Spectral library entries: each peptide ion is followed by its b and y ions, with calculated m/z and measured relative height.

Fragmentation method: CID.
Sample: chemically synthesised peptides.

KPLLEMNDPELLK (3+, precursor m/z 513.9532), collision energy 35
147.113=2 y1+;
226.155=5 b2+;
260.197=5 y2+;
291.186=2 b5++;
300.192=30 y5++;
339.239=6 b3+;
356.707=9 b6++;
357.705=10 y6++;
373.281=5 y3+;
413.728=31 b7++;
414.727=18 y7++;
452.323=19 b4+;
471.242=100 b8++;
480.247=17 y8++;
502.324=27 y4+;
544.768=5 y9++;
581.366=38 b5+;
584.289=4 b10++;
599.376=87 y5+;
601.310=6 y10++;
640.831=5 b11++;
657.852=5 y11++;
697.373=15 b12++;
706.379=2 y12++;
712.406=16 b6+;
714.403=40 y6+;
826.449=5 b7+;
828.446=26 y7+;
941.476=10 b8+;
959.487=2 y8+

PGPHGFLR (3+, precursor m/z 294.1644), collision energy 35
155.081=9 b2+;
175.119=5 y1+;
195.100=68 b4++;
218.139=3 y3++;
223.611=12 b5++;
246.650=6 y4++;
288.203=23 y2+;
315.180=34 y5++;
353.687=1 b7++;
363.706=18 y6++;
389.193=7 b4+;
392.217=100 y7++;
435.271=11 y3+;
492.293=38 y4+

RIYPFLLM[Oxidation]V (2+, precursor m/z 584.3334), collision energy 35
265.122=18 y2+;
265.658=1 b4++;
270.192=2 b2+;
378.206=14 y3+;
433.256=23 b3+;
452.276=15 b7++;
491.290=4 y4+;
525.794=100 b8++;
677.377=5 b5+;
735.411=18 y6+;
790.461=21 b6+;
898.474=2 y7+;
903.545=33 b7+;
1050.580=4 b8+

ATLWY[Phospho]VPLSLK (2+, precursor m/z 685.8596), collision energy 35
286.176=1 b3+;
347.229=4 y3+;
472.255=13 b4+;
543.275=51 y8++;
557.366=21 y5+;
599.817=100 y9++;
650.341=3 y10++;
656.434=16 y6+;
715.285=8 b5+;
814.354=9 b6+;
899.464=69 y7+;
1024.490=4 b8+;
1085.543=43 y8+;
1198.627=4 y9+;
1224.606=1 b10+

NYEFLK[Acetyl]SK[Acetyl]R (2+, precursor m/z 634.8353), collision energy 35
278.114=33 b2+;
345.224=16 y2+;
358.227=1 y5++;
407.156=36 b3+;
431.761=2 y6++;
432.257=100 y3+;
496.282=7 y7++;
554.225=22 b4+;
577.814=16 y8++;
602.362=72 y4+;
667.309=23 b5+;
715.446=51 y5+;
837.414=44 b6+;
862.515=79 y6+;
924.446=9 b7+;
991.557=75 y7+;
1094.552=10 b8+

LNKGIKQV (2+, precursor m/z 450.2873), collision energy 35
228.134=63 b2+;
246.145=20 y2+;
327.719=10 b6++;
336.724=20 y6++;
356.229=20 b3+;
374.240=49 y3+;
391.748=100 b7++;
393.745=49 y7++;
413.251=10 b4+;
487.324=5 y4+;
526.335=51 b5+;
544.345=71 y5+;
654.430=61 b6+;
672.440=59 y6+;
782.488=5 b7+;
786.483=7 y7+

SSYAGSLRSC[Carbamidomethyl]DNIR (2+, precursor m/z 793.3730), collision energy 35
288.203=1 y2+;
338.135=2 b3+;
402.246=52 y3+;
409.172=1 b4+;
466.193=1 b5+;
517.273=5 y4+;
535.240=2 b10++;
560.780=1 y9++;
589.291=3 y10++;
624.809=3 y11++;
649.775=1 b12++;
666.309=1 b7+;
677.304=4 y5+;
706.317=4 b13++;
749.857=4 y13++;
764.336=21 y6+;
822.410=7 b8+;
909.442=2 b9+;
1069.473=2 b10+;
1184.500=100 b11+;
1298.543=7 b12+;
1411.627=10 b13+

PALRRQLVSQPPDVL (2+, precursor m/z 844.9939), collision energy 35
540.303=11 y5+;
575.346=2 b10++;
623.873=1 b11++;
722.442=2 b6+;
729.912=100 b13++;
779.447=3 b14++;
835.526=2 b7+;
1149.685=2 b10+

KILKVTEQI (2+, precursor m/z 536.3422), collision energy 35
242.186=40 b2+;
260.160=19 y2+;
355.270=33 b3+;
359.211=9 y6++;
389.203=10 y3+;
406.766=7 b7++;
415.753=2 y7++;
470.795=85 b8++;
472.295=10 y8++;
483.365=23 b4+;
490.251=19 y4+;
582.434=40 b5+;
589.319=14 y5+;
683.481=19 b6+;
717.414=30 y6+;
812.524=47 b7+;
830.498=100 y7+;
940.583=11 b8+;
943.582=81 y8+

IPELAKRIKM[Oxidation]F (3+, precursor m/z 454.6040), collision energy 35
166.086=1 y1+;
211.144=1 b2+;
355.705=3 y5++;
511.813=7 y8++;
525.345=1 b9++;
576.334=19 y9++;
598.863=3 b10++;
624.860=100 y10++

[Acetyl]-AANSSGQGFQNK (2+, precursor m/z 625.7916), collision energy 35
185.092=3 b2+;
261.156=21 y2+;
299.135=11 b3+;
386.167=32 b4+;
389.214=37 y3+;
389.696=6 y7++;
473.199=12 b5+;
476.728=5 y9++;
530.221=8 b6+;
533.749=22 y10++;
536.283=14 y4+;
569.268=55 y11++;
593.304=100 y5+;
658.279=13 b7+;
715.301=20 b8+;
721.363=14 y6+;
778.384=48 y7+;
862.369=42 b9+;
865.416=47 y8+;
952.448=19 y9+;
990.428=23 b10+;
1066.491=2 y10+;
1104.470=12 b11+